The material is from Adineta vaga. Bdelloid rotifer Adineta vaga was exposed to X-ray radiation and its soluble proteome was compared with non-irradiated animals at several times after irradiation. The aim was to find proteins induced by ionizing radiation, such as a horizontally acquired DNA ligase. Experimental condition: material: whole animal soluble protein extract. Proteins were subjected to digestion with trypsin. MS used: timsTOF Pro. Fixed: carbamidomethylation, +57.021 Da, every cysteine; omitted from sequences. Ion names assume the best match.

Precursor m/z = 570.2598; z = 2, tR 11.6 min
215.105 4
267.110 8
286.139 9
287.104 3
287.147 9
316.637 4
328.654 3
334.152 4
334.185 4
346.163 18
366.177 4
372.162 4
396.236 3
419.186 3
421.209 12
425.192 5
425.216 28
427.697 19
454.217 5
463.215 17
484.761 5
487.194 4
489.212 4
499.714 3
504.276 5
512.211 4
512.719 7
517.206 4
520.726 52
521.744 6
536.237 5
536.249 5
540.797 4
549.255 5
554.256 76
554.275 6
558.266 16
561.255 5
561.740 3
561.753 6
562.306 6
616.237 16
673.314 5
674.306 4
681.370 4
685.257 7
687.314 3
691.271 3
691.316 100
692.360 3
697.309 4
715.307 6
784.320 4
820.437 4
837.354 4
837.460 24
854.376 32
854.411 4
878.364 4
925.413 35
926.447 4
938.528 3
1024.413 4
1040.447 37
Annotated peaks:
y3: 425.22
y4: 554.26
y5: 691.32
y5^2: 346.16
y6: 854.38
y6^2: 427.70
y7: 925.41
y7^2: 463.22
y8: 1040.45
y8^2: 520.73
b2: 215.11
b3: 286.14
b6: 715.31
y4-18: 536.25
y5-18: 673.31
y6-17: 837.35
y6-17^2: 419.19
y8-17^2: 512.21
b7-18: 784.32
a6: 687.31
prec-18^2: 561.26
prec-17^2: 561.74
int HE: 267.11
int DAYH: 487.19
int YHES: 517.21
prec-18^2 iso1: 561.75
Peptide call: VDAYHESYR
Confidence: 99%
Mods: none | Calculated mass: 1138.5043 Da | Mass error: +0.6 ppm | Share of listed intensity explained: 69% | Bonds covered: 6 of 8 | Measured neutral mass: 1138.505 Da